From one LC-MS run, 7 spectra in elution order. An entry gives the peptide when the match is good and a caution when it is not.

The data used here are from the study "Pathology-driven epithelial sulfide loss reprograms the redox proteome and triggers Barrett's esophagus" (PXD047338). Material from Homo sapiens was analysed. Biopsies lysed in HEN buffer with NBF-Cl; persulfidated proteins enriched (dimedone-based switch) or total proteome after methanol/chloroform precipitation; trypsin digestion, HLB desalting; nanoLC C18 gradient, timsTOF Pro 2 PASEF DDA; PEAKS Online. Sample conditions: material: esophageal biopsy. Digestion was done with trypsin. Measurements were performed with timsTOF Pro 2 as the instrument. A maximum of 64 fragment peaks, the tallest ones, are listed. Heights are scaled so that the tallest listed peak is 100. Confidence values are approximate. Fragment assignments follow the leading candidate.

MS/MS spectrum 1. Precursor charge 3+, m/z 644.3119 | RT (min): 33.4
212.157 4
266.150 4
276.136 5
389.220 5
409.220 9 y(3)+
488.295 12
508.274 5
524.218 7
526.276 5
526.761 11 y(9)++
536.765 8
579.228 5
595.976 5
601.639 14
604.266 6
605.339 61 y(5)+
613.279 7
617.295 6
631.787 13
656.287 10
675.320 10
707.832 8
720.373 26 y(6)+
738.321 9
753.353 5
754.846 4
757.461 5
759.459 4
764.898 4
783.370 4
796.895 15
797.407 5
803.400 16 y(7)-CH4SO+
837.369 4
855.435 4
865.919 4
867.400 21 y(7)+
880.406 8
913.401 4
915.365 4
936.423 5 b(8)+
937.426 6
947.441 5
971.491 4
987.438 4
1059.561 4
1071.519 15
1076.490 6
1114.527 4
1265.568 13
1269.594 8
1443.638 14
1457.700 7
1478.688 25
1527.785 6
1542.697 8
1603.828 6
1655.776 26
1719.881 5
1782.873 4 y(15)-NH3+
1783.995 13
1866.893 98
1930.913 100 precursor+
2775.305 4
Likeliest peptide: MKLVM(+31.99)EDGKM(+15.99)DPVAYR (confidence 25%); else M(+31.99)KLVMEDGKM(+15.99)DPVAYR (confidence 15%)
The fragments leave the site open.

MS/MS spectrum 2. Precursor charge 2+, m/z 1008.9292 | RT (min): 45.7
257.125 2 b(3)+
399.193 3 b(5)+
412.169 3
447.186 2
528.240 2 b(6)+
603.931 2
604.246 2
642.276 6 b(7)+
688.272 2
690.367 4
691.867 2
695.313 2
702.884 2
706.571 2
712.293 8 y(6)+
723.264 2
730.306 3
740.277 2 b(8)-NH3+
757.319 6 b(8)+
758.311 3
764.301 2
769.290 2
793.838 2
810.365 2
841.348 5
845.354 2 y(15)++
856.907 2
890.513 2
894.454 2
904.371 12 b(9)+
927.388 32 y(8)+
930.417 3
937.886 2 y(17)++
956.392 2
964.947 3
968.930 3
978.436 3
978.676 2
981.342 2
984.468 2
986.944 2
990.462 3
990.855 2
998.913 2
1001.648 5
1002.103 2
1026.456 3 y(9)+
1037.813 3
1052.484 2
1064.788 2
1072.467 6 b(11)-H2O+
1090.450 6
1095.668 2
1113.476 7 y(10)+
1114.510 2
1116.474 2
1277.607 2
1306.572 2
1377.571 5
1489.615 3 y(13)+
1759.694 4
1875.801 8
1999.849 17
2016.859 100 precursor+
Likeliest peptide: AANAAENDFSVSQAEM(+31.99)SSR (confidence 85%)
PTMs: dioxidation on M16
Share of listed intensity explained: 58%
Bonds covered: 11 of 18
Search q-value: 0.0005
Protein match: ATP-binding cassette sub-family F member 1 (ABCF1, Q8NE71)
Species: Homo sapiens
Stretches of unproven order: S12-Q13, A14-R19

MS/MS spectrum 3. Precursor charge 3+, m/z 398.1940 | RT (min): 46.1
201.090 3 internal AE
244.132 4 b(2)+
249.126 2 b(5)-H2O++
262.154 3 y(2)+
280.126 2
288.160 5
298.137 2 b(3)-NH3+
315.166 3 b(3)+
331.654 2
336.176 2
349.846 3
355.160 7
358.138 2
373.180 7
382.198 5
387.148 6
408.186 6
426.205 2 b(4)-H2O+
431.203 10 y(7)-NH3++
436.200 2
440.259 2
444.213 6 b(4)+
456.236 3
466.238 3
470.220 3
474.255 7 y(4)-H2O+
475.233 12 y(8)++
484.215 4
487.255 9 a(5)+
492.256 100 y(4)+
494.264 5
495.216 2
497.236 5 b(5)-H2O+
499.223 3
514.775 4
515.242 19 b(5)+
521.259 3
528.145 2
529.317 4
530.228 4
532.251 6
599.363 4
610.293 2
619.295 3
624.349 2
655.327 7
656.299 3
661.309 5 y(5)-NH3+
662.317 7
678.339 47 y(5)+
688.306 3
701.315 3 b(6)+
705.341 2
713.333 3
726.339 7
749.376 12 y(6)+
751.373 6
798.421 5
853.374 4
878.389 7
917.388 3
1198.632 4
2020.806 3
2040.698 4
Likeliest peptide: KDAEAWFT(-18.01)SR (confidence 85%); else KDAEAWFTS(-18.01)R (confidence 5%)
The fragments leave the site open.
PTMs: dehydration on T8
Share of listed intensity explained: 59%
Bonds covered: 6 of 9
Protein match: Keratin, type I cytoskeletal 19 (KRT19, P08727)
Species: Homo sapiens
Stretches of unproven order: K1-D2, F7-T8, S9-R10

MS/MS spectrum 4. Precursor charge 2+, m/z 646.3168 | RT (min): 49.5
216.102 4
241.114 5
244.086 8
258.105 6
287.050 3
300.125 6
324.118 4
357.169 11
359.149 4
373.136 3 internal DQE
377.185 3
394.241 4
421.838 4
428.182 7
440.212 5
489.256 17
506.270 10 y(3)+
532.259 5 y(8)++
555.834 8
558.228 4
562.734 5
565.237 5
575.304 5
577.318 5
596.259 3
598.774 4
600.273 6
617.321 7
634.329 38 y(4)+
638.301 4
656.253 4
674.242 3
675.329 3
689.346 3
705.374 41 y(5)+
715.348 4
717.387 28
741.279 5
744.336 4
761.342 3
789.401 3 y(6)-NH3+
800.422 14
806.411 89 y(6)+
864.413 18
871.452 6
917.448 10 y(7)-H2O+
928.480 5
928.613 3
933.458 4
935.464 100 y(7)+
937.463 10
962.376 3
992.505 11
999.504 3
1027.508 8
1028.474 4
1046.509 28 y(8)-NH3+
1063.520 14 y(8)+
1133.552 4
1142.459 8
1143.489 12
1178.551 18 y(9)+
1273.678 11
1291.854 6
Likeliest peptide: LDQETAQW(+31.99)LR (confidence 85%)
PTMs: dioxidation on W8
Share of listed intensity explained: 52%
Bonds covered: 7 of 9
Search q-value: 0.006
Protein match: Phosphopentomutase (PGM2, Q96G03)
Species: Homo sapiens
Stretches of unproven order: W8-R10

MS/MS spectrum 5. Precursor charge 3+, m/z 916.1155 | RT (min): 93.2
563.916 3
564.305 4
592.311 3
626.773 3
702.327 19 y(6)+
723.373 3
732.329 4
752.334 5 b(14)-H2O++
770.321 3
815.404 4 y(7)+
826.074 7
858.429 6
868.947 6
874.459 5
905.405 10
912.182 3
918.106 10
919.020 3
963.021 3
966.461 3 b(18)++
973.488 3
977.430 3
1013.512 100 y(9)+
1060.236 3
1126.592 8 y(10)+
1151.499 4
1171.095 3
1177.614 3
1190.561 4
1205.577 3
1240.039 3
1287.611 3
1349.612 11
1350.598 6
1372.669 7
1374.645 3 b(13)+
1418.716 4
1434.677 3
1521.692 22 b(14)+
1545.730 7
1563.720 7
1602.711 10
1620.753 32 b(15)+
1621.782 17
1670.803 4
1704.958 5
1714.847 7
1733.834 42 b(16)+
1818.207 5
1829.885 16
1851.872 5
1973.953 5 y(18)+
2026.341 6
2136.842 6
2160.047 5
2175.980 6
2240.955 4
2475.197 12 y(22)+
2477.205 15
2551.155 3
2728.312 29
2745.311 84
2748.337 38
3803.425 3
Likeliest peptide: VATPVDW(+3.99)KDGDSVM(+15.99)VLPTIPEEEAK (confidence 30%)

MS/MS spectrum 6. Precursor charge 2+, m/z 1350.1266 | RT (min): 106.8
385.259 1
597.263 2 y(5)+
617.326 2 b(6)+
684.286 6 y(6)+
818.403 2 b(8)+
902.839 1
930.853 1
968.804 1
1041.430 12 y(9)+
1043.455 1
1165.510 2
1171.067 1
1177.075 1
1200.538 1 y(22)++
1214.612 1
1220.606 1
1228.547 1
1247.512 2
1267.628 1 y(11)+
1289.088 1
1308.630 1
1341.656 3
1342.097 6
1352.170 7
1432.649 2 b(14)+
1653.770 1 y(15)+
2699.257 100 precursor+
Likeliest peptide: VISAM(+15.99)VNSLDDN(+0.98)GVLIGNWSGDYSR (confidence 75%)

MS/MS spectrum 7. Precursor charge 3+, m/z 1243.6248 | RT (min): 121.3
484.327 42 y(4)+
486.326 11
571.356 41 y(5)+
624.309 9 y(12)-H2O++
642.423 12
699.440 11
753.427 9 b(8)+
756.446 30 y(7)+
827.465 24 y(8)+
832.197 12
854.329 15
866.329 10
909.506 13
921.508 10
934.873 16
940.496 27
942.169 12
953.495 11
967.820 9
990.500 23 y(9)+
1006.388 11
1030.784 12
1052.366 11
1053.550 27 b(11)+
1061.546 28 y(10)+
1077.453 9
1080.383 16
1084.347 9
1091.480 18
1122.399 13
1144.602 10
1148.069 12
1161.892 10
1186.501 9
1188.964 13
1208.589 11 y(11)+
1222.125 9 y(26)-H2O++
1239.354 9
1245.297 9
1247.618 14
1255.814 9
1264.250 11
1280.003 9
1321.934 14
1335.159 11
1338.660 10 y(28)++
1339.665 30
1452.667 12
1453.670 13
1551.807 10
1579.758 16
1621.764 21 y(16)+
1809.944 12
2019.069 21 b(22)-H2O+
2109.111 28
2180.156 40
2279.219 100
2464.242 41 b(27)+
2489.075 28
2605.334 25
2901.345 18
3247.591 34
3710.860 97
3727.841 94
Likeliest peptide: AQAALQAVNSVQSGNLALAASAAAVDAGM(+15.99)AM(+31.99)AGQSPVLR (confidence 40%)